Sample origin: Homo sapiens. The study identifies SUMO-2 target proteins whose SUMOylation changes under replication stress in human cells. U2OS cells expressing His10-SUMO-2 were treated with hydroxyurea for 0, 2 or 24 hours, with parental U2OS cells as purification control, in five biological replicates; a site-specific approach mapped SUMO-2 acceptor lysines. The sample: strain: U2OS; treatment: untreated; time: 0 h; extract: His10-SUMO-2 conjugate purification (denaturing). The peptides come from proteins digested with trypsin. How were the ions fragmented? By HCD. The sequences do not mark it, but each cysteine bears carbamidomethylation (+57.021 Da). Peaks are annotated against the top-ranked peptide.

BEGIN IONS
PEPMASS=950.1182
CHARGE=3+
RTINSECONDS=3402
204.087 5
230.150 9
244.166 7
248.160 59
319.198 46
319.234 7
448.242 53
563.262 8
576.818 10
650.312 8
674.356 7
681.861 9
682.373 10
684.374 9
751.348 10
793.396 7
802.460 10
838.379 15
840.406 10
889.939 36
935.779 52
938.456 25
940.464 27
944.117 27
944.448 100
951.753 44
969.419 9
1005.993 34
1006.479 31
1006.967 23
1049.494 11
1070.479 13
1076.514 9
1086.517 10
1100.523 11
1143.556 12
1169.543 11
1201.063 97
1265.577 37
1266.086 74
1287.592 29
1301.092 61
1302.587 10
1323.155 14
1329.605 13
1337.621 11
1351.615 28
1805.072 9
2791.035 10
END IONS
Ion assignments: 944.448 -> parent-17(3+), 1201.063 -> b22(2+), 1266.086 -> b23(2+) 13C, 1301.092 -> b24(2+), 248.160 -> y2, 448.242 -> y4, 319.198 -> y3, 1265.577 -> b23(2+), 889.939 -> b16(2+), 1005.993 -> b18(2+), 1351.615 -> b25(2+), 944.117 -> parent-18(3+), 940.464 -> b17(2+), 838.379 -> y8, 1070.479 -> y10, 1143.556 -> b21(2+), 1049.494 -> b19(2+), 1169.543 -> y11, 840.406 -> b15(2+), 576.818 -> b11(2+), 751.348 -> y7, 969.419 -> y9, 684.374 -> b6, 230.150 -> y2-18, 563.262 -> y5, 650.312 -> y6
Candidate: [+43.0058]-VVTNARSPGARCYGFVTMSTSDEATK
Certainty: almost certain
Elemental formula: C118H190N36O42S2
Precursor mass error: +1.7 ppm
Bond coverage: 13 of 25
Taxon: Homo sapiens
Residues whose order the peaks leave open: V1-R6, S7-R11, C12-F15